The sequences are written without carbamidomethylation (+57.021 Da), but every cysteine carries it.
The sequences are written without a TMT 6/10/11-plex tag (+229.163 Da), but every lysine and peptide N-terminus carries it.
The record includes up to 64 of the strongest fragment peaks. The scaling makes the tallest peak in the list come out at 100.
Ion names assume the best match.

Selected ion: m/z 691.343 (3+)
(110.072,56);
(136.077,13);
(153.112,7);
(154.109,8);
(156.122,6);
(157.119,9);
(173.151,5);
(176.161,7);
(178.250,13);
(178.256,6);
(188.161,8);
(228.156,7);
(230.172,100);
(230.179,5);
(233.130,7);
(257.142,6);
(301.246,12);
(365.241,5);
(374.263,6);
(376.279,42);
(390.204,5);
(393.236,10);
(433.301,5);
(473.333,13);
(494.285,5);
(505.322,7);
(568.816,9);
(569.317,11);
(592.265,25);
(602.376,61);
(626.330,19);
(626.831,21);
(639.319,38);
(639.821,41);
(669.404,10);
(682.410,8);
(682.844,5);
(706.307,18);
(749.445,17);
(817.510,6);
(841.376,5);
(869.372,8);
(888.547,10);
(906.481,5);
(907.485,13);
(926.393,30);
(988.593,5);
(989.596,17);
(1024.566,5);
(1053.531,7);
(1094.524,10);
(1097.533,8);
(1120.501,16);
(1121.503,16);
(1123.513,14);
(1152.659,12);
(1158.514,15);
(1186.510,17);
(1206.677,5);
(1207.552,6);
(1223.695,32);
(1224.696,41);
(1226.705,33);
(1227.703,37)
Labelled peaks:
y1 +K: 376.28
y2 +E: 505.32
y3 +P: 602.38
y4 +F: 749.45
b1 +C: 390.20
b3 +SN[Deamidated]: 592.27
b4 +N: 706.31
b5 +Y: 869.37
b6 +G: 926.39
b8 +PY: 1186.51
a5: 841.38
a8: 1158.51
immonium H: 110.07
immonium Y: 136.08
tag ion: 230.17
Putative peptide: CSN[Deamidated]NYGPYHFPEK - 0.95
Molecular formula: C88[13C]8H136N20[15N]2O27S
Monoisotopic mass: 2070.9875 Da
Explained intensity: 41%
Order not shown by the fragments: S2-N3, P7-Y8

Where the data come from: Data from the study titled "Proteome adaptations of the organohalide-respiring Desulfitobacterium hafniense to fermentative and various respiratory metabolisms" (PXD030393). The sample material stems from Desulfitobacterium hafniense DCB-2. Recorded for this sample: strain: DCB-2; material: cells; extract: OFF-Gel peptide fraction; fraction: 05. Proteins were proteolysed with trypsin. Acquisition details: instrument Orbitrap Fusion Lumos, fragmentation HCD.